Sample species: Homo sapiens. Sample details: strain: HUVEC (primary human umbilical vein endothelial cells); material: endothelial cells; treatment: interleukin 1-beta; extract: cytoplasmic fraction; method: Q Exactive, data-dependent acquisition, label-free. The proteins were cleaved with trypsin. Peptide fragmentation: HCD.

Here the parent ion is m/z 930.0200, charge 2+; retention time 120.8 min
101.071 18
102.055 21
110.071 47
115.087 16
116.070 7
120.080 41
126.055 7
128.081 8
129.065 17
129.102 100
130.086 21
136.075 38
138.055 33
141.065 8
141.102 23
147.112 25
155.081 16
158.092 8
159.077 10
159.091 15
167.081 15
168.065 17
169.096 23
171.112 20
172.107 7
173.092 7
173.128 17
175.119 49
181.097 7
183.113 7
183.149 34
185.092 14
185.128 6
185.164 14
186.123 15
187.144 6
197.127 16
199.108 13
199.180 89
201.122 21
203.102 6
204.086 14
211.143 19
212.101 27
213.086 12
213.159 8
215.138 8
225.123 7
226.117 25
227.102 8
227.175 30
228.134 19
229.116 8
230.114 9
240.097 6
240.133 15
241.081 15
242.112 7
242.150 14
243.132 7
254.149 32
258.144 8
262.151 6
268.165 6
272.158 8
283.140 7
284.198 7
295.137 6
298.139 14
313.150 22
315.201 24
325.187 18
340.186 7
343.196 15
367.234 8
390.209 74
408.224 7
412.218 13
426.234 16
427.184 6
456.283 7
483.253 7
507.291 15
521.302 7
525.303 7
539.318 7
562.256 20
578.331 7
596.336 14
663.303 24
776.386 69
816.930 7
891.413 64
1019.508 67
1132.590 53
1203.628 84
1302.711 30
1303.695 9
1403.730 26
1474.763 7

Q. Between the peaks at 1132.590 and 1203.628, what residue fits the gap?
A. A residue mass of 71.037, that of alanine (A), matches the observed gap of 71.038.

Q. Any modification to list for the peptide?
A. No modification to report.

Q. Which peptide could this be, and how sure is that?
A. LIGTATVALKDLTGDQSR
Est. probability: 99%

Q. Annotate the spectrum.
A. 101.071 immonium Q | 158.092 y1-NH3 | 175.119 y1 | 199.180 a2 | 212.101 internal GTA-H2O | 227.175 b2 | 230.114 internal GTA | 254.149 internal IGT-H2O | 262.151 y2 | 272.158 internal IGT | 284.198 b3 | 343.196 internal IGTA | 367.234 b4-H2O | 390.209 y3 | 456.283 b5 | 539.318 b6-H2O | 562.256 y5 | 663.303 y6 | 776.386 y7 | 816.930 y16^2+ | 891.413 y8 | 1019.508 y9 | 1132.590 y10 | 1203.628 y11 | 1302.711 y12 | 1403.730 y13